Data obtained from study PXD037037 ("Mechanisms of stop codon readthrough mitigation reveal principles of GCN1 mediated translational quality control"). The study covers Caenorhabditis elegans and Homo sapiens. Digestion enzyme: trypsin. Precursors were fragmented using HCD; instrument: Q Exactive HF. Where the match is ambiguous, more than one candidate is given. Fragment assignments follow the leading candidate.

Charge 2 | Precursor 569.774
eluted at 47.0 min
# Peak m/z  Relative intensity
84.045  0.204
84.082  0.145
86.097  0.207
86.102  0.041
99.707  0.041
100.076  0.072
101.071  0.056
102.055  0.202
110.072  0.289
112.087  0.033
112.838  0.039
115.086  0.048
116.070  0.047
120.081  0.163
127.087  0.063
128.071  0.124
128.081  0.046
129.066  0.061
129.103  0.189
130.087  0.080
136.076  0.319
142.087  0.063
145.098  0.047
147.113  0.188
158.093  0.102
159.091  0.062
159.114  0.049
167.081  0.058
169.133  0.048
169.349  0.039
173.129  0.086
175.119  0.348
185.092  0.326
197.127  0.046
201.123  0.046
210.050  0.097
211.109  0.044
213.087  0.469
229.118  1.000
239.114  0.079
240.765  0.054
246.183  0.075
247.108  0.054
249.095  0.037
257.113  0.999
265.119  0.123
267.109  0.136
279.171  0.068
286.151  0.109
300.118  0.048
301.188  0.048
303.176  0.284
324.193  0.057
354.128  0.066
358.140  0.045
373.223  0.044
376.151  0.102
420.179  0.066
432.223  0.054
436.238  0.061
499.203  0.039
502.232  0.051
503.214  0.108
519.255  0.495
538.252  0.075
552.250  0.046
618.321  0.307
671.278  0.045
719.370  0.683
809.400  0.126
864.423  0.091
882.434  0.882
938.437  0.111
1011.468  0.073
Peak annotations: {"y1 +R": 175.119, "y2 +Q": 303.176, "y3 +E": 432.223, "y4 +S": 519.255, "y5 +V": 618.321, "y6 +T": 719.370, "y7 +Y": 882.434, "y8 +E": 1011.468, "b1 +[Delta:H(2)C(2)]-T": 128.071, "b2 +E": 257.113, "b3 +Y": 420.179, "y1-NH3": 158.093, "y2-NH3": 286.151, "y7-H2O": 864.423, "b4-H2O": 503.214, "a1": 100.076, "a2": 229.118, "internal TV-CO": 173.129, "internal TV": 201.123, "internal YT-H2O": 247.108, "internal YT": 265.119, "Imm-E-H2O": 84.045, "Imm-Q": 101.071, "Imm-E": 102.055, "Imm-R-NH3": 112.087, "Imm-Y": 136.076}
Candidate sequences: {"[Delta:H(2)C(2)]-TEYTVSEQR": "75%", "other": "25%"}